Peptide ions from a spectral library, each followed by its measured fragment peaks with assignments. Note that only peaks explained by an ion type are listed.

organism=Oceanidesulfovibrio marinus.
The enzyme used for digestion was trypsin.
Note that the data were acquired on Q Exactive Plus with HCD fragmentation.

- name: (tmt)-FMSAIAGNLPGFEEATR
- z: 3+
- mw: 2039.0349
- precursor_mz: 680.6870
102.055 0.11 <imm. E>
120.081 0.13 <imm. F>
175.119 0.11 <y1>
230.170 0.21 <cleaved tag>
243.109 0.17 <internal AGN>
347.203 0.07 <y3>
356.193 0.05 <internal IAGN>
453.719 0.37 <y8++>
476.246 0.09 <y4>
595.310 0.07 <b3>
605.289 0.06 <y5>
648.336 0.04 <b4-H2O>
666.348 0.45 <b4>
752.356 0.07 <y6>
779.432 0.36 <b5>
809.379 0.19 <y7>
850.474 0.12 <b6>
889.407 0.04 <y8-NH3>
906.431 1.00 <y8>
1021.534 0.29 <b8>
END
Certainty: 0.99

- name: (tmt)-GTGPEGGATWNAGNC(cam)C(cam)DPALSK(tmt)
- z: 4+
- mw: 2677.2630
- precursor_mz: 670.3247
133.043 0.09 <imm. C(cam)>
141.102 0.11 <internal PA-CO>
158.092 0.05 <internal NA-CO>
159.091 0.48 <imm. W>
169.097 0.14 <internal PA>
186.087 0.07 <internal NA>
227.102 0.09 <internal PE>
230.170 0.21 <cleaved tag>
243.108 0.06 <internal NAG>
276.064 0.06 <internal C(cam)D>
372.744 0.29 <y5++>
376.275 0.53 <y1>
436.094 0.10 <internal C(cam)C(cam)D>
445.260 0.10 <b3>
463.307 1.00 <y2>
576.391 0.47 <y3>
647.427 0.14 <y4>
728.375 0.07 <b6>
744.481 0.43 <y5>
785.398 0.15 <b7>
856.435 0.26 <b8>
859.508 0.05 <y6>
939.472 0.11 <b9-H2O>
957.482 0.24 <b9>
1143.565 0.05 <b10>
END
Certainty: 0.99

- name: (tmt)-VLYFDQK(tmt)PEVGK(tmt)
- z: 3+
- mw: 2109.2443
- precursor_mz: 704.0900
227.102 0.02 <internal PE>
230.170 0.69 <cleaved tag>
301.243 0.19 <a1>
329.238 0.45 <b1>
376.275 0.08 <y1>
379.732 0.02 <y5++>
414.327 0.02 <a2>
433.296 0.17 <y2>
442.322 0.23 <b2>
486.323 0.07 <internal QK(tmt)>
532.365 0.13 <y3>
558.363 0.10 <y6++>
605.385 0.15 <b3>
613.386 0.09 <y7-H2O++>
613.879 0.21 <y7-NH3++>
622.392 1.00 <y7++>
661.409 0.05 <y4>
676.902 0.55 <b7++>
679.906 0.06 <y8++>
698.084 0.08 <precursor-H2O+++>
748.419 0.02 <internal FDQK(tmt)>
752.453 0.04 <b4>
753.440 0.15 <y9++>
758.460 0.68 <y5>
789.949 0.13 <b9++>
834.970 0.18 <y10++>
839.481 0.05 <b10++>
867.480 0.55 <b5>
891.512 0.26 <y11++>
995.544 0.05 <b6>
1352.795 0.02 <b7>
END
Certainty: 0.99

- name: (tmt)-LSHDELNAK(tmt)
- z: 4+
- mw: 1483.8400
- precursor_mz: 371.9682
110.071 0.10 <imm. H>
230.169 0.60 <cleaved tag>
284.175 0.13 <b3++>
341.688 0.61 <b4++>
343.253 0.07 <b1>
376.274 0.71 <y1>
397.203 0.06 <b5-H2O++>
406.209 1.00 <b5++>
430.284 0.06 <b2>
447.311 0.15 <y2>
453.746 0.04 <b6-H2O++>
462.752 0.19 <b6++>
519.772 0.05 <b7++>
544.328 0.04 <y3-NH3>
567.344 0.05 <b3>
682.370 0.03 <b4>
811.414 0.03 <b5>
END
Certainty: 0.99